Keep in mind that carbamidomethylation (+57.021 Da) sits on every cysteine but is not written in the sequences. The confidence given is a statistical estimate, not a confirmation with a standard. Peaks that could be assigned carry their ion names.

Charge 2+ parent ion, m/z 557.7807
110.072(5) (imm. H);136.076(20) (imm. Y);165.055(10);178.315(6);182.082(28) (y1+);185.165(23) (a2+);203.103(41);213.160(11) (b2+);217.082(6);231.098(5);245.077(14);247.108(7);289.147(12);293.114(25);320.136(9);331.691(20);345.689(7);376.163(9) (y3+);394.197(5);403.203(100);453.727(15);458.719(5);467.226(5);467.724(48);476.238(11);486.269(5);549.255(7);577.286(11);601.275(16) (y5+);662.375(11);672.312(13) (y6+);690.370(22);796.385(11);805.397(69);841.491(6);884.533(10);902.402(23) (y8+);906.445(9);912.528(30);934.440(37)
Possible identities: {"IVTEAPQHGY": "secure, 99%"}
Formula: C50H75N13O16
Calculated monoisotopic mass: 1113.5455 Da
Share of listed intensity explained: 20%
Bond coverage: 5 of 9
Protein's organism: Homo sapiens
Observed mass: 1113.547 Da
Order taken from the database: I1-V2, T3-E4, P6-Q7, H8-G9

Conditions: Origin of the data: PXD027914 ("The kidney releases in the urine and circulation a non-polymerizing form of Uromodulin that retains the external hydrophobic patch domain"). The sample originates from Homo sapiens. The sample: method: Orbitrap Fusion Lumos, chymotrypsin digest, EThcD. Protease: chymotrypsin. The experiment used HCD for fragmentation.